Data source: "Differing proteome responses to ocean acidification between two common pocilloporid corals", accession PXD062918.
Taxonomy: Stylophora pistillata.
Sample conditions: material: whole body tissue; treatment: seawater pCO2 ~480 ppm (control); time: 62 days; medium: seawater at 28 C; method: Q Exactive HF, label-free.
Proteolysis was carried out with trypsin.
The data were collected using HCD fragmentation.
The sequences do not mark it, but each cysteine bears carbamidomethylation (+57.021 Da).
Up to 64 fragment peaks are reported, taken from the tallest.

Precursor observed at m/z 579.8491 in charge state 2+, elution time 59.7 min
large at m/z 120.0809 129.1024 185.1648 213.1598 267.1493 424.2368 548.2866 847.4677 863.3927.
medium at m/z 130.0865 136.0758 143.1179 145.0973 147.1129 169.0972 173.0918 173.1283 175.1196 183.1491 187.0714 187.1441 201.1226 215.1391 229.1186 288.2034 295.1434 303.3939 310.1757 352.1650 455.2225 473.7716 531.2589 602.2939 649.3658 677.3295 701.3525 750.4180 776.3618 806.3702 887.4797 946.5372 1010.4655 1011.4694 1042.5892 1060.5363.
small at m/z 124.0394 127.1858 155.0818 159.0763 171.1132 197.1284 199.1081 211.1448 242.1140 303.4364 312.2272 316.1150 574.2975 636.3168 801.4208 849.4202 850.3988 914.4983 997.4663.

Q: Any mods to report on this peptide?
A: No modification to report.

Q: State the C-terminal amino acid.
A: Lysine (K)

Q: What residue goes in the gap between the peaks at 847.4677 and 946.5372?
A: Between the peaks lies a gap of 99.0695, matching valine (V), for which the residue mass is 99.0684.

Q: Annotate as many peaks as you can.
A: 147.1129 (y1); 649.3658 (y5); 750.4180 (y6); 847.4677 (y7); 424.2368 (y7++); 946.5372 (y8); 473.7716 (y8++); 213.1598 (b2); 312.2272 (b3); 129.1024 (y1-H2O); 130.0865 (y1-NH3); 1042.5892 (y9-NH3); 185.1648 (a2); 171.1132 (int(PT-CO)); 197.1284 (int(VP)); 199.1081 (int(PT)); 455.2225 (int(PTQQ)); 602.2939 (int(PTQQF)); 120.0809 (imm F)

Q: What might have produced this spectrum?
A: VLVPTQQFVK
How sure: almost certain, 98%
Alternatives: nothing close

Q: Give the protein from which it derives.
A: isocitrate lyase (aceA, A0A2B4RI66), residues 185 to 194.